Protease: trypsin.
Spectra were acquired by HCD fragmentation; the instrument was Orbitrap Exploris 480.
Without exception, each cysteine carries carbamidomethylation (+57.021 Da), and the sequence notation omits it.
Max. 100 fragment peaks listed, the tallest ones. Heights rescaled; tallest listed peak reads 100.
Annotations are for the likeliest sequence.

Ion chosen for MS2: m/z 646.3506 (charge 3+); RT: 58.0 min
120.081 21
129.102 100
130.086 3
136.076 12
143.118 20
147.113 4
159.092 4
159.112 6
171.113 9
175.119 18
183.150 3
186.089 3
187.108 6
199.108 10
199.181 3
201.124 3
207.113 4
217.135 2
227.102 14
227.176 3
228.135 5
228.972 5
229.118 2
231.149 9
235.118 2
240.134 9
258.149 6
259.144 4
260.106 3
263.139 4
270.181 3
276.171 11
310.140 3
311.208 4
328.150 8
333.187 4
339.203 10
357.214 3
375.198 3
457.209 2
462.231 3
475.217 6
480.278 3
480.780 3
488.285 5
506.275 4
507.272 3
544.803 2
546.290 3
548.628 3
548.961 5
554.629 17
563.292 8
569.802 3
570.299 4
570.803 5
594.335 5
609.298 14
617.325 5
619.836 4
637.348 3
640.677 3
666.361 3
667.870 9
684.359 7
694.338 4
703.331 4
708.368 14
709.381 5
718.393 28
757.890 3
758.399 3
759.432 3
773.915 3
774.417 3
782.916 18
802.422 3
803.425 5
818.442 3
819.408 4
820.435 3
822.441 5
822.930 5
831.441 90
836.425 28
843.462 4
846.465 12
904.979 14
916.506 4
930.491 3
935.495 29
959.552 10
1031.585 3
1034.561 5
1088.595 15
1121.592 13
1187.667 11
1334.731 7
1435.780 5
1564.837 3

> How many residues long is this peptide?
A total of 16 residues.

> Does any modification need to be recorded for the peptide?
Yes, it is modified: methylation on K11.

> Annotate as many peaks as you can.
y1 +R at 175.119; y3 +AE at 375.198; y4 +L at 488.285; y5 +E at 617.325; y6 +K(+14.02) at 759.432; y7 +S at 846.465; y8 +I at 959.552; y8++ at 480.278; y9 +E at 1088.595; y9++ at 544.803; y10 +V at 1187.667; y10++ at 594.335; y11 +F at 1334.731; y11++ at 667.870; y12 +T at 1435.780; y12++ at 718.393; y13++ +E at 782.916; y14++ +P at 831.441; y14+++ at 554.629; y15++ +F at 904.979; b2 +KF at 276.171; b9++ at 546.290; y12-H2O++ at 709.381; y13-H2O++ at 773.915; y14-H2O++ at 822.441; y14-NH3++ at 822.930; b2-NH3 at 259.144; precursor-NH3+++ at 640.677; int. PET-H2O at 310.140; int. PET at 328.150; int. FPET at 475.217; int. PETFVE at 703.331; F immonium at 120.081; y8++ iso1 at 480.780; y13-H2O++ iso1 at 774.417

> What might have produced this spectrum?
KFPETFVEISK(+14.02)ELAER, very likely, 90%